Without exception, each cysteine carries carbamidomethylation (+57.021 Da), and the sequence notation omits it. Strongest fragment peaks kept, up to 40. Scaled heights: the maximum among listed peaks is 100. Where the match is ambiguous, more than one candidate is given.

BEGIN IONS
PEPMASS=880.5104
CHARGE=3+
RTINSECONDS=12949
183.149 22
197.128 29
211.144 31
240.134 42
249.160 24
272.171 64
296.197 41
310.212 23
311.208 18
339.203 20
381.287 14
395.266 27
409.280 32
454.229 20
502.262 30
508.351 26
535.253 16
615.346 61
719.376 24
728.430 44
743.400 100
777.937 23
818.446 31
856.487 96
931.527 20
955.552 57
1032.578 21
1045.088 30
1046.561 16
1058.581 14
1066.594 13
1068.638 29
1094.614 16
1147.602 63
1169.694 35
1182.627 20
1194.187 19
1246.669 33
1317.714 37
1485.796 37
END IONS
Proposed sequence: LPVVVPLHSLDEK[+43.0058]TLVQILTEPR
Assignment confidence: high, 95%
Modifications: carbamylation on K13
Formula: C120H203N31O35
Precursor error: +1.4 ppm
Bond coverage: 12 of 22
Protein: ATP-dependent clpX-like chaperone, mitochondrial (CLPX, O76031)
Position in protein: 500-522
Precursor neutral mass: 2638.509 Da
Order taken from the database: L1-P2, P6-K13, T20-E21, P22-R23
Peak labels:
856.487	y7
272.171	y2
615.346	y5
955.552	y8
728.430	y6
296.197	internal-PVV
1169.694	y10
409.280	b4
211.144	b2
502.262	y4
1068.638	y9
197.128	internal-PV
395.266	internal-PVVV
508.351	b5
310.212	b3
777.937	b14-NH3++
183.149	a2
381.287	a4
1066.594	y18++

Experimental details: The sample was prepared from Homo sapiens. Sample conditions: strain: LoVo. Proteins were proteolysed with trypsin. Fragmentation was done with HCD.